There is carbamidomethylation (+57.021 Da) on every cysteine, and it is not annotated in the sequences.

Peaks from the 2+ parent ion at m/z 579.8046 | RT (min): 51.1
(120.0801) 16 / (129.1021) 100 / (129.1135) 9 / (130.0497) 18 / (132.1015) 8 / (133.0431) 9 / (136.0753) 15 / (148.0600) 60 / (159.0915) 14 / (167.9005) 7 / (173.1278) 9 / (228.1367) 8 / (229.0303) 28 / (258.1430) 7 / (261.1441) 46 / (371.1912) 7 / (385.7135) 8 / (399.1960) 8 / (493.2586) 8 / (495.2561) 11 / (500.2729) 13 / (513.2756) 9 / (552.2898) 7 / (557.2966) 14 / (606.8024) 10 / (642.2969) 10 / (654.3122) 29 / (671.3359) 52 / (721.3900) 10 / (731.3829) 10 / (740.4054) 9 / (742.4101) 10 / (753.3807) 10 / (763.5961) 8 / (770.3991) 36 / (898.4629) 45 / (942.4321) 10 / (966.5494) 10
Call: KEEIGNVQLE (confidence 99%)
Modified residues: none | Elemental formula: C49H83N13O19 | Calculated monoisotopic mass: 1157.5928 Da | Cleavages seen: 7 of 9 | From protein: Kinectin (KTN1, Q86UP2) | Residues: 842-851 | Measured neutral mass: 1157.595 Da | Residues whose order the peaks leave open: K1-E2, E3-I4
Ions assigned:
y1: 148.0600
y2: 261.1441
b2: 258.1430
b4: 500.2729
b5: 557.2966
b6: 671.3359
b7: 770.3991
b8: 898.4629
y1-H2O: 130.0497
y3-H2O: 371.1912
y6-NH3: 642.2969
b6-NH3: 654.3122
b7-NH3: 753.3807
a7: 742.4101
internal-GNVQ: 399.1960

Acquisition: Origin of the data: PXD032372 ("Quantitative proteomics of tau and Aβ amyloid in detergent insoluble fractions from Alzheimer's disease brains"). Source organism: Homo sapiens. Sample conditions: material: frontal cortex; clinical group: Alzheimer's disease. Digestion: Lys-N. Instrument = Orbitrap Eclipse; fragmentation = HCD.